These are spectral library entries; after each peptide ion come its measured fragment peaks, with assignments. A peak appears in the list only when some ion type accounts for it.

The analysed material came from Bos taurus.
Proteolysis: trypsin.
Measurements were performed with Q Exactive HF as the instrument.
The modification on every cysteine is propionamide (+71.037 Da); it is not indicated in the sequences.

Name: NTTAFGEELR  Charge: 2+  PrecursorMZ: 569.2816
86.097 100 Imm-L/I
102.055 31 Imm-E
120.081 54 Imm-F
175.119 34 y1
216.099 29 b2
288.203 21 y2
603.311 36 y5
750.376 33 y6
821.412 34 y7
922.471 26 y8
Confidence: 99%